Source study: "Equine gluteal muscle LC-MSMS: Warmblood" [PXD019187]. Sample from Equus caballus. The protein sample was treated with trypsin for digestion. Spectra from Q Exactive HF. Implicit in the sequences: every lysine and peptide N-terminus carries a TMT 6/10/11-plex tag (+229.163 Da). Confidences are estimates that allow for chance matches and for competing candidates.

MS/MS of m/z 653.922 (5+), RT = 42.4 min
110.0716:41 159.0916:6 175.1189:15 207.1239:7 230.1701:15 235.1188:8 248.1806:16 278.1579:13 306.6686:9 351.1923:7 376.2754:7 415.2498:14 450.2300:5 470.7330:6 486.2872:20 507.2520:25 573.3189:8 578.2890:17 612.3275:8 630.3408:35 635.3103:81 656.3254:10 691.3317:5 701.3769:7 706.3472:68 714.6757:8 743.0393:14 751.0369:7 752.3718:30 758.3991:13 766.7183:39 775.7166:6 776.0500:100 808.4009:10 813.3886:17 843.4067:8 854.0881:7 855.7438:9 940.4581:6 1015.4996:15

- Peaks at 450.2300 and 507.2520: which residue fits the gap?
  gap=57.0220; residue=glycine (G); residue mass=57.0215

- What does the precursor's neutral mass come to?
  (m/z − 1.00728) × 5 = 3264.574 Da.

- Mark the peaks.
  - y1 +R, 175.12
- y4 +STS, 450.23
- y5 +G, 507.25
- y6 +A, 578.29
- y7 +G, 635.31
- y8 +A, 706.35
- y9 +H, 843.41
- y10 +P, 940.46
- y10^2, 470.73
- y18^3, 612.33
- y21^3 +WDD, 751.04
- y25^3, 855.74
- b3 +GAG, 415.25
- b4 +A, 486.29
- b5 +S, 573.32
- b6 +G, 630.34
- b7 +A, 701.38
- b8 +G, 758.40
- b11 +AAD, 1015.50
- b20^3, 714.68
- b21^3 +L, 752.37
- b22^3 +A, 776.05
- b23^3 +P, 808.40
- b24^3 +H, 854.09
- internal PH-CO, 207.12
- internal PH, 235.12
- imm(H), 110.07
- imm(W), 159.09
- cleaved tag, 230.17

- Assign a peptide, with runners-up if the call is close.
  {"GAGASGAGAADWDDTRRPEALAPHAGAGSTSR": "very strong, 99%"}

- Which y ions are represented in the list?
  y1, y4, y5, y6, y7, y8, y9, y10, y18, y21 and y25.

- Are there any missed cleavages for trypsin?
  The number of missed sites is 1: after R16.

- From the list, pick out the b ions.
  b3, b4, b5, b6, b7, b8, b11, b20, b21, b22, b23 and b24.